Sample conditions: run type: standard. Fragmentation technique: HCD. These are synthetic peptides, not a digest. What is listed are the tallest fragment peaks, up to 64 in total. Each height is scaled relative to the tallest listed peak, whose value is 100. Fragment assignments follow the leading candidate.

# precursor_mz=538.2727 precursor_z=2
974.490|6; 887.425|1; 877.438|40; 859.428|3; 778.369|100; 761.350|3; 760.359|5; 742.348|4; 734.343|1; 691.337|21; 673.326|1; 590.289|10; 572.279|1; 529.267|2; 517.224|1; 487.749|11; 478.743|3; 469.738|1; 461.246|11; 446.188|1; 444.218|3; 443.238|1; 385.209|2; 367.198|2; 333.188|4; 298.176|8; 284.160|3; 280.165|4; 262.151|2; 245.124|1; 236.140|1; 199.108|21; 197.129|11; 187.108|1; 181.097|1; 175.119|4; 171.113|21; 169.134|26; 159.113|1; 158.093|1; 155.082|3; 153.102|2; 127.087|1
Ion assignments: 158.093: y1-NH3+ | 159.113: int VS-CO | 169.134: int PV-CO | 171.113: a2+ | 175.119: y1+ | 181.097: b2-H2O+ | 187.108: int VS | 197.129: int PV | 199.108: b2+ | 245.124: y2-NH3+ | 262.151: y2+ | 280.165: b3-H2O+ | 284.160: int PVS | 298.176: b3+ | 333.188: y3+ | 367.198: b4-H2O+ | 385.209: b4+ | 443.238: y4-H2O+ | 444.218: y4-NH3+ | 446.188: int STEQ | 461.246: y4+ | 478.743: y9-H2O++ | 487.749: y9++ | 529.267: p-H2O++ | 572.279: y5-H2O+ | 590.289: y5+ | 673.326: y6-H2O+ | 691.337: y6+ | 760.359: y7-H2O+ | 761.350: y7-NH3+ | 778.369: y7+ | 859.428: y8-H2O+ | 877.438: y8+ | 974.490: y9+
Candidates: {"TPVSTEQASR": "near certain, 99%"}
Molecular formula: C43H74N14O18
Cleavages seen: 9 of 9
Residues whose order the peaks leave open: none